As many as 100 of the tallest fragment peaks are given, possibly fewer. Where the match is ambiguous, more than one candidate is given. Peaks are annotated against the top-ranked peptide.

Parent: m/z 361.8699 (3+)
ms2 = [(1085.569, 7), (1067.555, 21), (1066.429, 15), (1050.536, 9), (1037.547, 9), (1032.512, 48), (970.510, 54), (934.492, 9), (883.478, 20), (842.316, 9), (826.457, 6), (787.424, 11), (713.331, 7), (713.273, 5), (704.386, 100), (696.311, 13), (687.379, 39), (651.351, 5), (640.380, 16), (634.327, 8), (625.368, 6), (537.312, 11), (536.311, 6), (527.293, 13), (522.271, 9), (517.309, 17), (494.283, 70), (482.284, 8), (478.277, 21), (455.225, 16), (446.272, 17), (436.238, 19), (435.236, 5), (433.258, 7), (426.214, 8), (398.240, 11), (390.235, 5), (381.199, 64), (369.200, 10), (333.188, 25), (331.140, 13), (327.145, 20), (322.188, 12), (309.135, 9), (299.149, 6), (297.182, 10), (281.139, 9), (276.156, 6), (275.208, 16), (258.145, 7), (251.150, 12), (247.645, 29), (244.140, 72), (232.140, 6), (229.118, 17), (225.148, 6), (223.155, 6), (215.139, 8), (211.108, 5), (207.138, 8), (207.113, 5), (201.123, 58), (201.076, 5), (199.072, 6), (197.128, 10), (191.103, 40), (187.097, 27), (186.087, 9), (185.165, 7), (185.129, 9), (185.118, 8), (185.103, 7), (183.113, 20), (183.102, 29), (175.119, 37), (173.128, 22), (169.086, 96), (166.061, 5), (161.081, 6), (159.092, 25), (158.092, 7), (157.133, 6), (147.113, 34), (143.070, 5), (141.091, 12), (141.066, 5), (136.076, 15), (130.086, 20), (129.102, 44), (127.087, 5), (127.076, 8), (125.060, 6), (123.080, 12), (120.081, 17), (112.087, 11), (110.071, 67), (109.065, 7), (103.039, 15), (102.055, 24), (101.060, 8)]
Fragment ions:
| m/z | ion |
|---|---|
| 147.11 | y1 |
| 275.21 | y2 |
| 390.24 | y3 |
| 527.29 | y4 |
| 640.38 | y5 |
| 826.46 | y6 |
| 276.16 | y6+++ |
| 883.48 | y7 |
| 970.51 | y8 |
| 201.12 | b2 |
| 258.15 | b3 |
| 129.10 | y1-H2O |
| 130.09 | y1-NH3 |
| 183.11 | b2-H2O |
| 426.21 | b4-H2O |
| 173.13 | a2 |
| 331.14 | SGW internal |
| 110.07 | immonium H |
| 159.09 | immonium W |
Leading candidate: ISGWLHDKK
Confidence in the match: 0.99
Formula: C50H78N14O13
Mass error: +0.5 ppm
Cleavages seen: 8 of 8
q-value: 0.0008
Measured neutral mass: 1082.588 Da
Order not shown by the fragments: none

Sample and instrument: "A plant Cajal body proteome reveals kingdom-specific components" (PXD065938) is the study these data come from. This one is from Nicotiana benthamiana. Sample details: material: leaf nuclear fractions and isolated Cajal bodies; extract: fluorescence-activated sorted nuclei and particles, crosslink reversed; method: label-free, Orbitrap Exploris 480, top20 HCD; pooled peak list. The proteins underwent trypsin digestion. Multiply charged fragments may be listed at their singly charged m/z, since the data were charge-deconvoluted.